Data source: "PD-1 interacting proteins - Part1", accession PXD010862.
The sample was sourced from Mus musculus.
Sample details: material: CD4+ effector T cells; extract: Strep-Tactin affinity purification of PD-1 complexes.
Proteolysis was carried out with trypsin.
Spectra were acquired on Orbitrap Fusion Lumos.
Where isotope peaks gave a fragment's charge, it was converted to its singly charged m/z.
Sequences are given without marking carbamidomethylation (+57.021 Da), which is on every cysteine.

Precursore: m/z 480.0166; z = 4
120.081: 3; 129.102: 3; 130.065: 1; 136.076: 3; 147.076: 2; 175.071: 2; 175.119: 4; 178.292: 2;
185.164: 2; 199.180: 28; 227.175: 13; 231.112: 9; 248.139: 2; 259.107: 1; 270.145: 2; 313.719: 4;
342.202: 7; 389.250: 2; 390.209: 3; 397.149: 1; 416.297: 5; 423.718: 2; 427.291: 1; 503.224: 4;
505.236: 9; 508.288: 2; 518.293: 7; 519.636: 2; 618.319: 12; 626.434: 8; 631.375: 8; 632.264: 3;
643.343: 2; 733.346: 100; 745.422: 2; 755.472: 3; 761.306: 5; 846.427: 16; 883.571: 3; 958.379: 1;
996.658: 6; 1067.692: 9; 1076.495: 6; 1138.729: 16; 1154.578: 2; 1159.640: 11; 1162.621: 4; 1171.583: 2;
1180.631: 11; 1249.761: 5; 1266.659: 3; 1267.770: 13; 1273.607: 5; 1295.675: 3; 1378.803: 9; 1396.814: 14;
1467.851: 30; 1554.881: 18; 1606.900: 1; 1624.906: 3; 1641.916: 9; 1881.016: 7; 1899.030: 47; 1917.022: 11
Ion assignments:
y1 +R 175.119
y3 +IK 416.297
y5 +PI 626.434
y5^2 313.719
y6 +E 755.472
y7 +K 883.571
y8 +L 996.658
y9 +A 1067.692
y10 +A 1138.729
y11 +E 1267.770
y12 +E 1396.814
y13 +A 1467.851
y14 +S 1554.881
y15 +S 1641.916
y11-H2O 1249.761
y12-H2O 1378.803
b2-NH3 259.107
b5-H2O 503.224
b6-H2O 632.264
b7-H2O 761.306
b12-H2O 1273.607
a2 248.139
imm(F) 120.081
Top candidate: QFSSAEEAALKEPIIKR [0.99]
PTMs: none
Calculated mass: 1916.0367 Da
Error: +0.3 ppm
Backbone bonds with an ion: 13 of 16
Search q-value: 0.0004
Protein's organism: Mus musculus
Neutral mass: 1916.037 Da